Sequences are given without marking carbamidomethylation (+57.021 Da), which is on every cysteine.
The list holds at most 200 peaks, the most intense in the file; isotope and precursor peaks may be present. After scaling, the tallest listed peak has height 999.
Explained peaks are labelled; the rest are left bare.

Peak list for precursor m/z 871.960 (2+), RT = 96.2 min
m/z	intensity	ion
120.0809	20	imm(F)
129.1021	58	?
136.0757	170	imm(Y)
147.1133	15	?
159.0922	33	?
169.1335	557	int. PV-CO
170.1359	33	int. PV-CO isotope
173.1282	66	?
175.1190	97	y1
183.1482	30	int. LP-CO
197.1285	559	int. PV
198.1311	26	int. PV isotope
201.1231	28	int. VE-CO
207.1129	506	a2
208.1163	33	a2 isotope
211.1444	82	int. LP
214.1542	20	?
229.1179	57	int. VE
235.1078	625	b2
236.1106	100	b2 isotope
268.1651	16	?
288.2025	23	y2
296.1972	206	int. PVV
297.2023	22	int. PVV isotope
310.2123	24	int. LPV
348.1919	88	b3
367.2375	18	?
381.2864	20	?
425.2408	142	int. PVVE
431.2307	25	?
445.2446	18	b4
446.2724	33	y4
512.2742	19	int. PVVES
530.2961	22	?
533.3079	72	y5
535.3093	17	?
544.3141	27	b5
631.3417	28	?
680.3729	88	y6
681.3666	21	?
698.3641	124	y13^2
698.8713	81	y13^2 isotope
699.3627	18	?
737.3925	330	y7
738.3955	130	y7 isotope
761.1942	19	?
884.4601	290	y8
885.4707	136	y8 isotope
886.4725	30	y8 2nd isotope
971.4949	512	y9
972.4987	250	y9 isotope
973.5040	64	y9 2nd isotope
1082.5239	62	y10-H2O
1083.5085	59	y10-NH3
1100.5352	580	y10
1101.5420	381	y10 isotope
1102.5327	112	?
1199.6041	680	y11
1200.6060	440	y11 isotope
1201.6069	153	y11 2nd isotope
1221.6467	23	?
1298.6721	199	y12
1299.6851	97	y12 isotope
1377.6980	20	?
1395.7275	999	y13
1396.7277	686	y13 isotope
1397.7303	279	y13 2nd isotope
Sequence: AYLPVVESFGFSGTLR
P(correct): 99%
Chemical formula: C82H123N19O23
Calculated mass: 1741.9039 Da
Bond coverage: 13 of 15
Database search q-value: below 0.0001
From protein: Elongation factor 2 (LOC101254320, A0A3Q7HMR2)
Protein positions: 771-786

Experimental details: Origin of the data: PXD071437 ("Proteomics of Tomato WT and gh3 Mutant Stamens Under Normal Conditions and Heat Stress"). Sample origin: Solanum lycopersicum. Sample details: strain: Micro-Tom; material: stamens from 10 mm floral buds. The peptides come from proteins digested with trypsin. Spectrometer: Q Exactive.